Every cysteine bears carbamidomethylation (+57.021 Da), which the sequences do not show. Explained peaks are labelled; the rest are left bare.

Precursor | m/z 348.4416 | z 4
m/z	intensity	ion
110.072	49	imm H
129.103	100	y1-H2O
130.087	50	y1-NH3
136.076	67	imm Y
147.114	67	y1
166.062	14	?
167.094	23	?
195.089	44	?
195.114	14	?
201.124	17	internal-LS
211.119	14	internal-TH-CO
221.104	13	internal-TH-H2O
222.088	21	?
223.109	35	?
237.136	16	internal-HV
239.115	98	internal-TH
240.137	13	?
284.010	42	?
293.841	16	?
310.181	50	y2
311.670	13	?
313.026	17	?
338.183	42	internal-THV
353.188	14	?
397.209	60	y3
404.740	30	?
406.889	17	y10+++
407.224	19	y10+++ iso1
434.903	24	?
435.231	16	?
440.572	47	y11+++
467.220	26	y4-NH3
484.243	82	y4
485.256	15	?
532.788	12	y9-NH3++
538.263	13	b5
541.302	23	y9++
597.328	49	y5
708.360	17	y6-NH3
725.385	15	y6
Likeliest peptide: ATHVEKQLSSYK [99%]
Mods: none; Elemental formula: C61H99N17O20; Theoretical neutral mass: 1389.7252 Da; Share of listed intensity explained: 73%; Bonds covered: 10 of 11; Protein match: E3 ubiquitin-protein ligase RNF166 (RNF166, Q96A37); Residues: 84-95; Observed mass: 1389.737 Da; Residues the ladder does not order: V4-E5

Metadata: The biological material was derived from Homo sapiens. Protease for the digest: trypsin. Tandem mass spectra were obtained by HCD.